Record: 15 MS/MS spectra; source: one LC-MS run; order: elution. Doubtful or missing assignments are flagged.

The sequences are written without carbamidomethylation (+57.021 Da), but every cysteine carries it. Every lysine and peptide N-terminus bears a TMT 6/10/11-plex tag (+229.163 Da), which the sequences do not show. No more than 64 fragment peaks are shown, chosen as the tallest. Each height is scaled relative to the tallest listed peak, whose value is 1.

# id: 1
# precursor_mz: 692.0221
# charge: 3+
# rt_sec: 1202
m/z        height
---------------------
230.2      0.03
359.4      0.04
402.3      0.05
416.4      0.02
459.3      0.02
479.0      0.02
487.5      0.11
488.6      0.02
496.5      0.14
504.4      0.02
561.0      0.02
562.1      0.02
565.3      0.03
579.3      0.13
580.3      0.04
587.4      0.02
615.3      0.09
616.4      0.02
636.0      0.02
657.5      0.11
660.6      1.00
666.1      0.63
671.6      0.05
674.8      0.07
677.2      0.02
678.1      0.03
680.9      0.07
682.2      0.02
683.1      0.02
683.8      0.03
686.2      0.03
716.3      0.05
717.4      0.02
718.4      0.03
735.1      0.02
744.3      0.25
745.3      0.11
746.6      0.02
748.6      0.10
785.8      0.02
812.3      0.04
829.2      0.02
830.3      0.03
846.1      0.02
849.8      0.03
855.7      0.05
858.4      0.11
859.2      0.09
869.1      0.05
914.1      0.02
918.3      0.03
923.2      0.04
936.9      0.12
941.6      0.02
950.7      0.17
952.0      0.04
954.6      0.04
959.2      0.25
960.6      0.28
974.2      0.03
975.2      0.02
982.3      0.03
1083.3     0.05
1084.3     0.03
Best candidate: EGAQEPLEQQRPSGYR 0.99
Molecular formula: C85[13C]4H141N26[15N]O30
Measured neutral mass: 2073.044 Da
Annotated peaks: y11++ at 666.1 | b5 at 744.3 | b15++ at 950.7 | y8++ at 496.5 | y5 at 579.3 | b5 M+1 at 745.3 | y15++ at 858.4 | b11++ at 748.6 | b4 at 615.3 | b14++ at 869.1 | y5 M+1 at 580.3 | b7 at 954.6 | y6-NH3 at 718.4 | b2 at 416.4 | b4 M+1 at 616.4 | y9++ at 561.0 | a3 at 459.3

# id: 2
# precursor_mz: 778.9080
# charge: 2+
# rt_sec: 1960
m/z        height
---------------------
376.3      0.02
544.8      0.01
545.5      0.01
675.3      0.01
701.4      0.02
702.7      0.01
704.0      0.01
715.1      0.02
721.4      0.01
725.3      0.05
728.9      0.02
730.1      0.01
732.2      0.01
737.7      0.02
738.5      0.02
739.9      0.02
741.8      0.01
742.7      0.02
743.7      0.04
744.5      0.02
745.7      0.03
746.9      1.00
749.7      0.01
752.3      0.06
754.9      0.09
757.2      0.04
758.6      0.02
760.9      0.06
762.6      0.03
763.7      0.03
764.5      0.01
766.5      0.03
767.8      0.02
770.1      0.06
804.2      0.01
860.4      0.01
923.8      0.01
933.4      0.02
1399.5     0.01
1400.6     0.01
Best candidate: ATCLEEM(+15.99)TK 0.90
Molecular formula: C59[13C]8H115N13[15N]2O22S2
Measured neutral mass: 1555.801 Da
Annotated peaks: prec-H2O++ at 770.1 | b6 at 933.4

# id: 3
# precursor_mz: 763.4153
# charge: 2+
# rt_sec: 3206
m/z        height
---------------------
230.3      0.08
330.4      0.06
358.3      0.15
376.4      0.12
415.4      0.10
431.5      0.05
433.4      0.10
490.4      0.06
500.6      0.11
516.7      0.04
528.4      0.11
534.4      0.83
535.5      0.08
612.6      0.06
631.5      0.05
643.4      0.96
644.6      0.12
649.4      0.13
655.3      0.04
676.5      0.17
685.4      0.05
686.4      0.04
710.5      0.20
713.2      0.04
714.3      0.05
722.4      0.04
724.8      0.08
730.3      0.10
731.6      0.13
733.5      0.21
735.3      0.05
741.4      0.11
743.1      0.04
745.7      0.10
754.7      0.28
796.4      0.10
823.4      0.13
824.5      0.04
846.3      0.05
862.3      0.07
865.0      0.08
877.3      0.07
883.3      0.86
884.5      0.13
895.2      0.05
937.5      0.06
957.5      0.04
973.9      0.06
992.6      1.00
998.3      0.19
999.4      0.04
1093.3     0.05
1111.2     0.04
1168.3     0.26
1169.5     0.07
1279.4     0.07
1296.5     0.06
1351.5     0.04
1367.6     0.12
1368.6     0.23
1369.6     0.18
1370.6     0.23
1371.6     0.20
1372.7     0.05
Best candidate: QGLDSFDTGK 0.99
Molecular formula: C61[13C]8H110N14[15N]2O22
Measured neutral mass: 1524.816 Da
Annotated peaks: b7 at 992.6 | b4 at 643.4 | y6 at 883.3 | y3 at 534.4 | prec-H2O++ at 754.7 | b1 at 358.3 | y4 at 649.4 | y1 at 376.4 | b3 at 528.4 | a3 at 500.6 | b5 at 730.3 | b2 or y2-H2O at 415.4 | y5 at 796.4 | y2 at 433.4 | y3 M+1 at 535.5 | b6 at 877.3 | a1 at 330.4 | y4-H2O at 631.5

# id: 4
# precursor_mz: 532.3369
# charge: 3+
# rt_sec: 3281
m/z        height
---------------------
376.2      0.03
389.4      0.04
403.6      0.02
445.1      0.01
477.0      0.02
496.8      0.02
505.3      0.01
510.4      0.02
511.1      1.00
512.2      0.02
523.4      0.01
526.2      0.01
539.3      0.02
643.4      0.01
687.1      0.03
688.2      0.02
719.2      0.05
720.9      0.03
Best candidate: KAFM(+15.99)GPLK 0.90
Molecular formula: C66[13C]12H130N13[15N]3O16S
Measured neutral mass: 1593.989 Da
Annotated peaks: y1 at 376.2 | b3++ at 403.6 | b4++ at 477.0

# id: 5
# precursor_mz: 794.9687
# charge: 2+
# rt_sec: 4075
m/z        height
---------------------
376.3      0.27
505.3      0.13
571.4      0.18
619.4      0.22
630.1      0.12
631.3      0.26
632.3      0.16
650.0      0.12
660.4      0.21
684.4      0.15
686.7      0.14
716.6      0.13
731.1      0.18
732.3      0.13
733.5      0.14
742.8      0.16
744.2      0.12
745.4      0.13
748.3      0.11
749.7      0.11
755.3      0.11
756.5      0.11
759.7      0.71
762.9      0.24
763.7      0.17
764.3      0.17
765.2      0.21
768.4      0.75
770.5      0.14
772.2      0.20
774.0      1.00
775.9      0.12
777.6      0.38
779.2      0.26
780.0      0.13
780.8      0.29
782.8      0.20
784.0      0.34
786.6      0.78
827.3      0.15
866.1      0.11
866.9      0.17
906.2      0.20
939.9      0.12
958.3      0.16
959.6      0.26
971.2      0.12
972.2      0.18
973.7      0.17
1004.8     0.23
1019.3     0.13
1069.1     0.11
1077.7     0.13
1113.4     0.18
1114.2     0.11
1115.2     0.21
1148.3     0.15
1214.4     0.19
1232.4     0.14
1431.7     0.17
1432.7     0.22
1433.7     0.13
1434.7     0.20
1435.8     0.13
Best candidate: QTGDLLLNEK 0.45 or QTGDLLINEK 0.45
The I/L forms fit the peaks equally well.
Measured neutral mass: 1587.923 Da
Annotated peaks (best match): y1 at 376.3 | b4 at 631.3 | y3 at 619.4 | y2 at 505.3

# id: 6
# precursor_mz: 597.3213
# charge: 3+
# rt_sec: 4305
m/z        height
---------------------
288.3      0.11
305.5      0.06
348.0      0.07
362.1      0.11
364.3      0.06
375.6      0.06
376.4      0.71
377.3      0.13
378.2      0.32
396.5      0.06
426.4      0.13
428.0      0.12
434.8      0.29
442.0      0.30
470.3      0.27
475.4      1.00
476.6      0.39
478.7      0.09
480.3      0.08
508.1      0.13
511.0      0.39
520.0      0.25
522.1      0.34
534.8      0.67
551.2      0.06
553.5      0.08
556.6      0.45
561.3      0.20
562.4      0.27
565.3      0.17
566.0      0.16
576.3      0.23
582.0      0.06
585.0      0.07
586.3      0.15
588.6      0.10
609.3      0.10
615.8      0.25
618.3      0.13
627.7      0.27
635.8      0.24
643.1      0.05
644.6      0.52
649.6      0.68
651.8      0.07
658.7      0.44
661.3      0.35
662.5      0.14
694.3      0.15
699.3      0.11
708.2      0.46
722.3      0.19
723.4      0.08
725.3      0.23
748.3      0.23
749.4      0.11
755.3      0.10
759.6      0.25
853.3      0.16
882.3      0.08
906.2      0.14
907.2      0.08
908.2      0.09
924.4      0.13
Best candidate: LHEICCSWVK 0.99
Molecular formula: C74[13C]8H130N18[15N]2O20S2
Measured neutral mass: 1788.942 Da
Annotated peaks: y2 at 475.4 | y1 at 376.4 | y6++ at 534.8 | b9++ at 708.2 | b8++ at 658.7 | y2 M+1 at 476.6 | y3 at 661.3 | b6++ at 522.1 | b5++ at 442.0 | y4 at 748.3 | b4 at 722.3 | b7++ at 565.3 | y3 M+1 at 662.5 | y1 M+1 at 377.3 | y4 M+1 at 749.4 | b3 at 609.3 | b4 M+1 at 723.4 | b2 at 480.3 | b5 at 882.3 | b3++ at 305.5

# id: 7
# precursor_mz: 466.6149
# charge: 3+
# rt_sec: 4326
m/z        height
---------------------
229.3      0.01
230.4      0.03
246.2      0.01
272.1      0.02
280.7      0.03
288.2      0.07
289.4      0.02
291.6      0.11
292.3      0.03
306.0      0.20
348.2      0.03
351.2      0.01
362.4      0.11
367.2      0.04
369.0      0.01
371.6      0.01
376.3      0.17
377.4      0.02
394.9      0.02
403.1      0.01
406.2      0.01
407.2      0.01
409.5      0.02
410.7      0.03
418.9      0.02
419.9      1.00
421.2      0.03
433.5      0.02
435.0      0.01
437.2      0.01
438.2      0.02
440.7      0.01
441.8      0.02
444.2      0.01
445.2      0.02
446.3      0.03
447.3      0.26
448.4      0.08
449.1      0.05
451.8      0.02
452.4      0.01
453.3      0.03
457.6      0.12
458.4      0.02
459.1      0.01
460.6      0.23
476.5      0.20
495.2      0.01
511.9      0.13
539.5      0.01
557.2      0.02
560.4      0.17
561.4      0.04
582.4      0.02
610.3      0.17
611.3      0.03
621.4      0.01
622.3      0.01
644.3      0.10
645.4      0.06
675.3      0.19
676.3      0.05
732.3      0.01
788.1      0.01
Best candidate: WGHLDLAK 0.95
Molecular formula: C60[13C]8H106N14[15N]2O15
Measured neutral mass: 1396.823 Da
Annotated peaks: b5++ at 419.9 | y2 at 447.3 | prec-H2O+++ at 460.6 | b6++ at 476.5 | b3++ at 306.0 | y4 at 675.3 | y3 at 560.4 | y1 at 376.3 | b3 at 610.3 | b7++ at 511.9 | b4++ at 362.4 | y2 M+1 at 448.4 | y4 M+1 at 676.3 | y3 M+1 at 561.4 | b3 M+1 at 611.3 | b5-H2O++ at 410.7 | y3++ at 280.7 | y1 M+1 at 377.4 | a2 at 445.2 | a3 at 582.4

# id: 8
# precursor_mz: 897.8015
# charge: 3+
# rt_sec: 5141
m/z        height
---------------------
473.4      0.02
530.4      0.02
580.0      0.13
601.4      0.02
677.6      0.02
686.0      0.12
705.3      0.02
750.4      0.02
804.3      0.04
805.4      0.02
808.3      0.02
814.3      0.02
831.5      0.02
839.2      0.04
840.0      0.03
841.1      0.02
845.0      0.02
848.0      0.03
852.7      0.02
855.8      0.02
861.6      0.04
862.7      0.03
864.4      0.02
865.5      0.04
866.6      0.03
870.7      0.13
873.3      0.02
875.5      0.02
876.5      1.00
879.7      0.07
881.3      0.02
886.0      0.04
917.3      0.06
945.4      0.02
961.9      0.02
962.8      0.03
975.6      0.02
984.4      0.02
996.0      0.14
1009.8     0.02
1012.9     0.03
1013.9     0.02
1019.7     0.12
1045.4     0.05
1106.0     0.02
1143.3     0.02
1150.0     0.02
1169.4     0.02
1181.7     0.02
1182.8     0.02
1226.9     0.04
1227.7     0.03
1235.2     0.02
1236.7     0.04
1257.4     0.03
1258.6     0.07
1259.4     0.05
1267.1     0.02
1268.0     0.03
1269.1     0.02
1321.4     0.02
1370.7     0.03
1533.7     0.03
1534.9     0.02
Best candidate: VCSEVLQM(+15.99)EPDNVNALKDR 0.99
Molecular formula: C107[13C]8H193N29[15N]2O38S2
Measured neutral mass: 2690.383 Da
Annotated peaks: y8++ at 580.0 | y10++ at 686.0 | b6 at 917.3 | b7 at 1045.4 | b5 at 804.3 | y10 at 1370.7 | b11 at 1533.7 | b4 at 705.3 | y5-NH3 at 814.3 | b9 at 1321.4 | y6 at 945.4 | b5 M+1 at 805.4 | b11 M+1 at 1534.9

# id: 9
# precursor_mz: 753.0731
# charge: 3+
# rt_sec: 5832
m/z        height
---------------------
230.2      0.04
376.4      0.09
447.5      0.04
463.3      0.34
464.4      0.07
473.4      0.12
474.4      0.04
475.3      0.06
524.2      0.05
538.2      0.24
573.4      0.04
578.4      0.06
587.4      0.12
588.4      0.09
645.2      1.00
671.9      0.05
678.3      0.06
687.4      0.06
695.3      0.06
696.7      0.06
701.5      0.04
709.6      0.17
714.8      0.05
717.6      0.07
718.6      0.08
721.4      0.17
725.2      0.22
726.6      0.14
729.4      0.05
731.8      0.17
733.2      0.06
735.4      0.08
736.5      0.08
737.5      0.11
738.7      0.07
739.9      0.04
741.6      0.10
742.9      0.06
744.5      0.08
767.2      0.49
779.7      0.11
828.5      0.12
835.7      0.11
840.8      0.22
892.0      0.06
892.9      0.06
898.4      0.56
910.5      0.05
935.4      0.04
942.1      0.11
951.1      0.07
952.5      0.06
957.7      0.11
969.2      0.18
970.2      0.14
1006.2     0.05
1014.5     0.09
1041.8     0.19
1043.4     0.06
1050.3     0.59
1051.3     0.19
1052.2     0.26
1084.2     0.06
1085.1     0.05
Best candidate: NMIKEVDEDFDSK 0.99
Molecular formula: C90[13C]12H164N19[15N]3O32S
Measured neutral mass: 2256.197 Da
Annotated peaks: b7++ at 645.2 | b11++ at 898.4 | b9++ at 767.2 | y2 at 463.3 | b5++ at 538.2 | y4 at 725.2 | b10++ at 840.8 | y6 at 969.2 | b8++ at 709.6 | y6 M+1 at 970.2 | b4++ at 473.4 | b6++ at 587.4 | y10++ at 835.7 | y12++ at 957.7 | y1 at 376.4 | y2 M+1 at 464.4 | b2 at 475.3 | y11++ at 892.0

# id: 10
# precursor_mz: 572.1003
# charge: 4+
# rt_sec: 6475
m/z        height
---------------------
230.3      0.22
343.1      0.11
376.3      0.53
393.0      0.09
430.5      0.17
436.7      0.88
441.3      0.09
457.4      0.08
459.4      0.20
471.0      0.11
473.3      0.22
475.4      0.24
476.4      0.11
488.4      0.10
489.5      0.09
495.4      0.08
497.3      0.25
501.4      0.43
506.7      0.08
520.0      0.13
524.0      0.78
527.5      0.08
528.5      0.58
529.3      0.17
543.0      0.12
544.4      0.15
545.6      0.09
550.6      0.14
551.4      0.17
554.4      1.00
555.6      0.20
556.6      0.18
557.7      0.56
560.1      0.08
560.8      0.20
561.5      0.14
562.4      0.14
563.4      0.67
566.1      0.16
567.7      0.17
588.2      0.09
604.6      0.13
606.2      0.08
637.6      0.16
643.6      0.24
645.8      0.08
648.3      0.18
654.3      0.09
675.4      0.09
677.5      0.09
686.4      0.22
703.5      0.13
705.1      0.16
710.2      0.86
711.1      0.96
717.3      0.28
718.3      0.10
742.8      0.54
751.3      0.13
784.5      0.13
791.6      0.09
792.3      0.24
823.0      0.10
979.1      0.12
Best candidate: ISASEFDRPLRPIVVK 0.99
Molecular formula: C99[13C]8H179N25[15N]2O27
Measured neutral mass: 2284.372 Da
Annotated peaks: y9+++ at 436.7 | y11+++ at 524.0 | y1 at 376.3 | b3 at 501.4 | b5 at 717.3 | y2 at 475.4 | a3 at 473.3 | y5 at 784.5 | y6++ at 471.0 | y2 M+1 at 476.4 | b5 M+1 at 718.3 | y5++ at 393.0 | y9++ at 654.3 | y2-H2O at 457.4

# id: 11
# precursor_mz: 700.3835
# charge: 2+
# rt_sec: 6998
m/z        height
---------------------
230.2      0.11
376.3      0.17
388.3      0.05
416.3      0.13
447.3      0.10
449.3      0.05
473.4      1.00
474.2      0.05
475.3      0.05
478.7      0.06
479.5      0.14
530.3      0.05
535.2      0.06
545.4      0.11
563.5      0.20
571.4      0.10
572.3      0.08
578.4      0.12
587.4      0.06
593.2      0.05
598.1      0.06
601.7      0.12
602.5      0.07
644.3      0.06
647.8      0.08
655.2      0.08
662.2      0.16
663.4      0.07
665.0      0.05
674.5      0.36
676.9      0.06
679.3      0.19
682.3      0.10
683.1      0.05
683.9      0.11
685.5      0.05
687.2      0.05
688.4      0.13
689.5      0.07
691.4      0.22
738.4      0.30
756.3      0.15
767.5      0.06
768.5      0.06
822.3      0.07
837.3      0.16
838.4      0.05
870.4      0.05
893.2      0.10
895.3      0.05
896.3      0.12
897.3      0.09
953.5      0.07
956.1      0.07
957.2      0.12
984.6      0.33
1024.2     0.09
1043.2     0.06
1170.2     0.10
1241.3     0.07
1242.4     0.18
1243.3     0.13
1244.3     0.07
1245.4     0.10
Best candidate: WFVCMAK 0.99
Molecular formula: C60[13C]8H104N12[15N]2O13S2
Measured neutral mass: 1398.752 Da
Annotated peaks: y6 at 984.6 | y4 at 738.4 | prec-H2O++ at 691.4 | b2 at 563.5 | y1 at 376.3 | b1 at 416.3 | y3 at 578.4 | b2-H2O at 545.4 | y2 at 447.3 | b5 at 953.5 | b4 at 822.3 | b3-H2O at 644.3 | a1 at 388.3

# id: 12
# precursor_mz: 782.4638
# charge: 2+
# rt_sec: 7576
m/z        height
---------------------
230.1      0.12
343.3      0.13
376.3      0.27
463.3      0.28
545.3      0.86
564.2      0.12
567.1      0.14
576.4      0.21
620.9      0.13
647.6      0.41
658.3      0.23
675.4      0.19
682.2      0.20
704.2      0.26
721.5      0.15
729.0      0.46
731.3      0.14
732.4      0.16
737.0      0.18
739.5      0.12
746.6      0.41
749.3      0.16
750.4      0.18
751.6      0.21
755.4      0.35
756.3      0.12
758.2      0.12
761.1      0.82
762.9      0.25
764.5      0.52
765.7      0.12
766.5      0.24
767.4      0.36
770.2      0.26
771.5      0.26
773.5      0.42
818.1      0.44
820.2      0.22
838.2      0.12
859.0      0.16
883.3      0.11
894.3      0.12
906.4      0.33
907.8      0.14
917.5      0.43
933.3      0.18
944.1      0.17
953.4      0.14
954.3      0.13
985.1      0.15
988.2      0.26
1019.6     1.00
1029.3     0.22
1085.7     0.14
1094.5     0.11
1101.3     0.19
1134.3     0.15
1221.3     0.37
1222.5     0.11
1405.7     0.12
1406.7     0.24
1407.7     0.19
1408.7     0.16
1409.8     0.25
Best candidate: ISDLCVALSK 0.99
Molecular formula: C63[13C]8H124N14[15N]2O20S
Measured neutral mass: 1562.913 Da
Annotated peaks: y7 at 1019.6 | b3 at 545.3 | b6 at 917.5 | prec-H2O++ at 773.5 | y5 at 746.6 | y4 at 647.6 | y9 at 1221.3 | y6 at 906.4 | y2 at 463.3 | y1 at 376.3 | b4 at 658.3 | y3 at 576.4 | b1 at 343.3 | y9 M+1 at 1222.5

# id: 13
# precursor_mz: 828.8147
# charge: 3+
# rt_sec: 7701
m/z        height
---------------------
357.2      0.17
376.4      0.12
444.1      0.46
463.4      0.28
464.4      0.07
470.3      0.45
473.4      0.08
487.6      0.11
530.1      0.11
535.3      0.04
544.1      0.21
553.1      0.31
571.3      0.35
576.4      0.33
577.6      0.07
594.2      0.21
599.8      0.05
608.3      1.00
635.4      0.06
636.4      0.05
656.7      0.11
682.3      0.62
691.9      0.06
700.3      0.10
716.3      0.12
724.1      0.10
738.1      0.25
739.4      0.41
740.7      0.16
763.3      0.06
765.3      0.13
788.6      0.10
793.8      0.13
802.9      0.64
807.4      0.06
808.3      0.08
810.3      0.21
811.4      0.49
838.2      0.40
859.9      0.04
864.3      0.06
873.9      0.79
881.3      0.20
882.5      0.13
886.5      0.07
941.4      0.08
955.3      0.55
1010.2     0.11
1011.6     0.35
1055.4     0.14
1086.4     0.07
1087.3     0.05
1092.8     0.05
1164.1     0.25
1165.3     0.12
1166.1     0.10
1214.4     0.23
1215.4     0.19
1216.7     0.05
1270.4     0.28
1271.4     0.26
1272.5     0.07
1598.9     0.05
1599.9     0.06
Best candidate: ALKDSLQPYEAAYLSK 0.99
Molecular formula: C106[13C]12H189N22[15N]3O32
Measured neutral mass: 2483.422 Da
Annotated peaks: b7++ at 608.3 | b12++ at 873.9 | b10++ at 802.9 | b13++ at 955.3 | b4++ at 444.1 | y4 at 739.4 | b11++ at 838.2 | b14++ at 1011.6 | y3 at 576.4 | y9 at 1270.4 | y9 M+1 at 1271.4 | b9++ at 738.1 | b7 at 1214.4 | y5 at 810.3 | b6++ at 544.1 | y6 at 881.3 | b7 M+1 at 1215.4 | b15++ at 1055.4 | b10-NH3++ or b10-H2O++ at 793.8 | b5++ at 487.6 | b8++ at 656.7 | y7 at 1010.2 | y10++ at 700.3 | b6 at 1086.4 | b4 at 886.5 | y3 M+1 at 577.6 | y15++ at 1092.8 | b6 M+1 at 1087.3 | y12 at 1598.9

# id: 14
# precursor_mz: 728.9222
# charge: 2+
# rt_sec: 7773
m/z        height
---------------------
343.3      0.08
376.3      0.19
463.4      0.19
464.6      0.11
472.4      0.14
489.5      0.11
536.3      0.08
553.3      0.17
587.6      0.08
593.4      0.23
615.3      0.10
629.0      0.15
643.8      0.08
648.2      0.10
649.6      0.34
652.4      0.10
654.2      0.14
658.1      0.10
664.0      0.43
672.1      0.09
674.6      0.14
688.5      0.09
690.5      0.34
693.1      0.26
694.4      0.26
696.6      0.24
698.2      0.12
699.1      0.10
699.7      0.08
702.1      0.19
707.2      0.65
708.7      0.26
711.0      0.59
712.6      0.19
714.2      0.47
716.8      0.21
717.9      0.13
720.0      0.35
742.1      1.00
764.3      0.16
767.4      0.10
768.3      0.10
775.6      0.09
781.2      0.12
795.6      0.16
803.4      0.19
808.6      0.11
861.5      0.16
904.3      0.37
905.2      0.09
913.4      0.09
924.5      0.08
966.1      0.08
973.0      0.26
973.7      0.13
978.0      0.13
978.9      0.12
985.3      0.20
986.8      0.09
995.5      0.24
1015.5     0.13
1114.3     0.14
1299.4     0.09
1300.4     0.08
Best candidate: LESMLTPPIAR 0.90
Molecular formula: C62[13C]4H114N15[15N]O18S
Measured neutral mass: 1455.830 Da
Annotated peaks: b6 at 904.3 | prec-H2O++ at 720.0 | b4 at 690.5 | y9 at 985.3 | b5 at 803.4 | y5 at 553.3 | y6 at 654.2 | b2 at 472.4 | y7 at 767.4 | b6 M+1 at 905.2 | b1 at 343.3 | y5-NH3 at 536.3

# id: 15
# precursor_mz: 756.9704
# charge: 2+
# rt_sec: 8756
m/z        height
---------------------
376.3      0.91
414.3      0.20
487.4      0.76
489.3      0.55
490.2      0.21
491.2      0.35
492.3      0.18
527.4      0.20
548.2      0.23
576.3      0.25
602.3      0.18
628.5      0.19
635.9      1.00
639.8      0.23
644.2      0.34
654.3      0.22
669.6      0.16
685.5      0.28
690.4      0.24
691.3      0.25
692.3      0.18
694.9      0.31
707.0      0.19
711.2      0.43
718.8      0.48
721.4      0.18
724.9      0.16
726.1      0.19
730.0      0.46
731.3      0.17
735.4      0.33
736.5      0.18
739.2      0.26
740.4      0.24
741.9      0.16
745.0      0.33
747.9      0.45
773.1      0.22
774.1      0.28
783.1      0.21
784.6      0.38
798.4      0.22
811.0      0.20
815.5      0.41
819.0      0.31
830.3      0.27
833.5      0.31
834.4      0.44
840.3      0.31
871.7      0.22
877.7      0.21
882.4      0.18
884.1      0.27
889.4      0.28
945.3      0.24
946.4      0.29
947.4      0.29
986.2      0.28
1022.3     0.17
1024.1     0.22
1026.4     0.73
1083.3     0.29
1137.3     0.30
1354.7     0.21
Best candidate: ALLTGLLDLQAR 0.90
Molecular formula: C65[13C]4H122N17[15N]O19
Measured neutral mass: 1511.926 Da
Annotated peaks: y4 at 487.4 | prec-H2O++ at 747.9 | b5 at 685.5 | b6 at 798.4 | b3 at 527.4 | b2 at 414.3 | b4 at 628.5 | y5 at 602.3

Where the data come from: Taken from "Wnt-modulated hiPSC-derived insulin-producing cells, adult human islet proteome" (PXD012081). The specimen is from Homo sapiens. The study tests whether modulating Wnt signalling (WNT3A, WNT4, WNT5A, WNT5B, WNT5A plus WNT5B, or the tankyrase inhibitor G007-LK) helps hiPSC-derived stage 7 insulin-producing cells mature toward adult human islets. Cells from three hiPSC lines at stages S6, S7 day 7, S7 day 14 and Wnt-modulated S7 cells, together with pooled adult human islets, were compared by TMT 11-plex global proteomics. Each LC-MS run is one basic-pH fraction of a multiplexed pool, so each run holds all conditions. The sample: run type: fraction series; material: hiPSC-derived pancreatic endocrine cells and adult pancreatic islets (mixed in TMT pool); extract: basic pH reversed-phase peptide fraction. Peptides were produced with trypsin as the protease. Peptides were fragmented with CID and the spectra were recorded on Orbitrap Fusion. Fragment masses are of low resolution, good to about 0.5 m/z.